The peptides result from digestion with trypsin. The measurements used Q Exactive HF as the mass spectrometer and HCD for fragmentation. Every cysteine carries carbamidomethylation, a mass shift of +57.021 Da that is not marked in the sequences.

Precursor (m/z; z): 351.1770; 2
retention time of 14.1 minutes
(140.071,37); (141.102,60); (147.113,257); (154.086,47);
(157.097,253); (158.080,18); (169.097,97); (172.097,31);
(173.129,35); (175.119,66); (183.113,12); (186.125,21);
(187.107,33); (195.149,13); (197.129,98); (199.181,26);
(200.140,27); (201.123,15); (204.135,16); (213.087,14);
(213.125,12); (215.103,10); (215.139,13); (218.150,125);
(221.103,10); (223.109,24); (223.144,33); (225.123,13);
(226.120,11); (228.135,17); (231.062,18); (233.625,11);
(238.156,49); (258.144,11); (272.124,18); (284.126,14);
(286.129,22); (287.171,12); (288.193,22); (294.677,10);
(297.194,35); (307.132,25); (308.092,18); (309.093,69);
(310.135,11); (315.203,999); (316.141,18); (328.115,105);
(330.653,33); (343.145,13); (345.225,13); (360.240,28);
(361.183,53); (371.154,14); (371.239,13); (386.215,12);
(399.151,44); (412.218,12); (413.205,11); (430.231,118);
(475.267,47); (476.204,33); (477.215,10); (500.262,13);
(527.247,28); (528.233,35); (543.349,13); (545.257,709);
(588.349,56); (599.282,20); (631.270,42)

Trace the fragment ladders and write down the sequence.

Precursor m/z 351.1770 at 2+ works out to 700.339 Da neutral mass.

Stepping through the y ions from the C-terminus, beginning from water plus a proton (19.018):
y1 147.113: +128.095 = K
y2 218.150: +71.037 = A
y3 315.203: +97.053 = P
y4 430.231: +115.028 = D
y5 545.257: +115.026 = D
Step from the final y ion to the whole peptide (MH+): 156.09 = a gap (could be R, or G + V, in either order)

b series, N-terminal end first, starting from the mass of a proton (1.007):
b? 157.097: +156.090 = a gap (could be R, or G + V, in either order)
b? 272.124: +115.027 = D

Partial sequence: {156.090}DDPAK.

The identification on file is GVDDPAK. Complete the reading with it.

156.090: GV, 156.090 by calculation
Its calculated mass is 700.339 Da, and the precursor gives 700.339.

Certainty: 95%
Ions assigned: y3 at 315.203, y5 at 545.257, y1 at 147.113, b2 at 157.097, y2 at 218.150, y4 at 430.231, internal DDP at 328.115, internal PA at 169.097, internal PA-CO at 141.102, internal DDPA at 399.151, y3-H2O at 297.194, y5-NH3 at 528.233, internal VD-CO at 187.107, y5-H2O at 527.247, y2-H2O at 200.140, b3 at 272.124, internal DD at 231.062, y2-NH3 at 201.123, internal DP at 213.087, internal DPA at 284.126, y4-H2O at 412.218, y4-NH3 at 413.205, internal VD at 215.103